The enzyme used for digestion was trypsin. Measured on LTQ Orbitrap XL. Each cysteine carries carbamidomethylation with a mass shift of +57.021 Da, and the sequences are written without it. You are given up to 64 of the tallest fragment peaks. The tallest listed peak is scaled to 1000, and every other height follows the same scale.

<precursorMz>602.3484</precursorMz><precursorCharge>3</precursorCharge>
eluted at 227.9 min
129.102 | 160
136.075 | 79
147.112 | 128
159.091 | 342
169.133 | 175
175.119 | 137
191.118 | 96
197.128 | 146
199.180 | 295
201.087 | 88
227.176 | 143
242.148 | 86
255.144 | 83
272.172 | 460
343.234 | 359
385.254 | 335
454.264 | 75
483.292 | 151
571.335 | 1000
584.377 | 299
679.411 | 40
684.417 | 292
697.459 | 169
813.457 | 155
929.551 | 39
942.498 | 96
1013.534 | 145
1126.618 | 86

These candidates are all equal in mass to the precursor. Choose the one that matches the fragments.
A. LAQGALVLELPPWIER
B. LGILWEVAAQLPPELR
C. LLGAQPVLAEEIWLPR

LLGAQPVLAEEIWLPR, candidate C.

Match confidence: 0.99
Matched peaks:
mz,ion
159.091,imm. W
169.133,PV-CO internal
175.119,y1
197.128,PV internal
199.180,a2
201.087,AE internal
227.176,b2
242.148,LGA internal
255.144,y2-NH3
272.172,y2
385.254,y3
483.292,b5
571.335,y4
679.411,b7
684.417,y5
813.457,y6
942.498,y7
1013.534,y8
1126.618,y9